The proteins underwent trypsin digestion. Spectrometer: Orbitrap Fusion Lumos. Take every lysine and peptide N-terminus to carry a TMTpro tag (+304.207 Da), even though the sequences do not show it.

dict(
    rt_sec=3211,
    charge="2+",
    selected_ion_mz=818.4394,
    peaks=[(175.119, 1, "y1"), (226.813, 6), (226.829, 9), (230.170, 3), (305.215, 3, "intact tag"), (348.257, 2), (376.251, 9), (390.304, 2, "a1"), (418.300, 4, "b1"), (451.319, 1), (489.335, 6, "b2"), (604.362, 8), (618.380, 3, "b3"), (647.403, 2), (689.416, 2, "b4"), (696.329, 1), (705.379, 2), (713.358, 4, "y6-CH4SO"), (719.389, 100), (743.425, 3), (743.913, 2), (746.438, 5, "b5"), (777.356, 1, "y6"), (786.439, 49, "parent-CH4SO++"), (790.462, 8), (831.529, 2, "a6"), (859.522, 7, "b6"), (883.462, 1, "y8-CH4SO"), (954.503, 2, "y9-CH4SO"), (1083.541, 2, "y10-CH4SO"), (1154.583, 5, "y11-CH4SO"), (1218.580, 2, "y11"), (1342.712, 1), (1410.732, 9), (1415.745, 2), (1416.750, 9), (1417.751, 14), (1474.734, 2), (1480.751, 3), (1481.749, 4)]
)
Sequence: LAEAGIPTQM(ox)ER
Reliability: fairly confident
Also possible: none found
Modified residues: oxidation on M10; Chemical formula: C63[13C]7H119N17[15N]2O23S; Precursor error: +1.2 ppm; Share of listed intensity explained: 34%